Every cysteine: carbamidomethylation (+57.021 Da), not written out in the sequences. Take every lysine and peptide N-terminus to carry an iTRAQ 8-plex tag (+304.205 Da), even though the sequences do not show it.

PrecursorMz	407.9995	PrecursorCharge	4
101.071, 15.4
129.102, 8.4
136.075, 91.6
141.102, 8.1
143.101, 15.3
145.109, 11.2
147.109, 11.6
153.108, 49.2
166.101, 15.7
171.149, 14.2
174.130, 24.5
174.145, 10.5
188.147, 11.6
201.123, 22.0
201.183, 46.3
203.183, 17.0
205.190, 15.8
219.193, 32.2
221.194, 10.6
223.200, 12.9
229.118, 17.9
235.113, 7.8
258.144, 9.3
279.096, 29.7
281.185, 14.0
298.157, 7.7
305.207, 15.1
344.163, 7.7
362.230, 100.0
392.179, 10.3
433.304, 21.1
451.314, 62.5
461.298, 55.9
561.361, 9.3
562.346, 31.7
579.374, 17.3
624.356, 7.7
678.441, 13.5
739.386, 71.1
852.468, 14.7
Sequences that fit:
- GVYDIVVQK [near certain, 99%]
Theoretical neutral mass: 1627.9759 Da | Matched intensity: 63%
Peak identities: [(451.314, "y1"), (579.374, "y2"), (678.441, "y3"), (362.230, "b1"), (461.298, "b2"), (624.356, "b3"), (739.386, "b4"), (852.468, "b5"), (561.361, "y2-H2O"), (562.346, "y2-NH3"), (433.304, "a2"), (201.123, "internal DI-CO"), (229.118, "internal DI"), (279.096, "internal YD"), (392.179, "internal YDI"), (101.071, "imm. Q"), (136.075, "imm. Y"), (305.207, "intact tag")]

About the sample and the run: Digestion of the proteins employed trypsin. Spectra from Q Exactive.